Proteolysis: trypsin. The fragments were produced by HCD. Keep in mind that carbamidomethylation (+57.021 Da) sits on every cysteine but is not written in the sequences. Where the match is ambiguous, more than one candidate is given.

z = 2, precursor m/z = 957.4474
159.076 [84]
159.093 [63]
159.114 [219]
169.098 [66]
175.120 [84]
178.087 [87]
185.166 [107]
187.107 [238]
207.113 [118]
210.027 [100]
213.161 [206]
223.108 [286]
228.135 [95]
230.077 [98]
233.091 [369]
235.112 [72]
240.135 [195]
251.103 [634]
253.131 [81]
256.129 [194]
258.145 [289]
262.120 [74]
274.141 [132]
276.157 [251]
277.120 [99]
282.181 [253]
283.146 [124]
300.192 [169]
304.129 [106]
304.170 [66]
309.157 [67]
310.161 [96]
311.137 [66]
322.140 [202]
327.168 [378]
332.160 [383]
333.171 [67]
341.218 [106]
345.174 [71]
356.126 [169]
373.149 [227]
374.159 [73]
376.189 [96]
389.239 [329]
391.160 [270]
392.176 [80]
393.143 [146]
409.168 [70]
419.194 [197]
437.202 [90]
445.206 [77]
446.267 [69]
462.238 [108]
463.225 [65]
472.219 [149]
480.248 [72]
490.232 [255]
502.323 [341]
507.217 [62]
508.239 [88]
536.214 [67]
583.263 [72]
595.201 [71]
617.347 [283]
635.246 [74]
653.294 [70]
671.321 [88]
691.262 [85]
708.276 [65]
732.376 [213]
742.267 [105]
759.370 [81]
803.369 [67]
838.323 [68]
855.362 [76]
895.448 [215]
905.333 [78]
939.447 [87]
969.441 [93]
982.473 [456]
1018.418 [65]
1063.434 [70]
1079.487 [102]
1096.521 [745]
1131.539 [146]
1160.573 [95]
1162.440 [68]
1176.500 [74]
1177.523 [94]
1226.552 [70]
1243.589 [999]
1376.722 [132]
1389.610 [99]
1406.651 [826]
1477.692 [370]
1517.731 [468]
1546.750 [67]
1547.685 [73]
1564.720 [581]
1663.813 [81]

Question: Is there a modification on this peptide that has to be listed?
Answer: None.

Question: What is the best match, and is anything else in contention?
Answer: YSVSAYFNSYDDIIEK
How sure: 99%

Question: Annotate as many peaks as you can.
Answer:
internal SA	159.076
internal SV-CO	159.114
internal SV-H2O	169.098
internal SV	187.107
a2	223.108
b2-H2O	233.091
b2	251.103
internal SVS-H2O	256.129
y2-H2O	258.145
internal FN	262.120
internal SVS	274.141
y2	276.157
internal YF-CO	283.146
internal SAY-H2O	304.129
internal YF	311.137
internal SAY	322.140
b3-H2O	332.160
y3	389.239
b4-H2O	419.194
b4	437.202
a5	480.248
b5-H2O	490.232
y4	502.323
b5	508.239
y5	617.347
b6-H2O	653.294
y6	732.376
y7	895.448
y8	982.473
y9-NH3	1079.487
y9	1096.521
y10-NH3	1226.552
y10	1243.589
y11-NH3	1389.610
y11	1406.651
y12	1477.692
y13-NH3	1547.685
y13	1564.720
y14	1663.813

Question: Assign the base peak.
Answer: The ion y10 gives the peak at m/z 1243.589; it corresponds to the last 10 residues (FNSYDDIIEK), charge 1+.

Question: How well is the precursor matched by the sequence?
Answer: The mass error is +3.7 ppm, as the calculated m/z is 957.4438.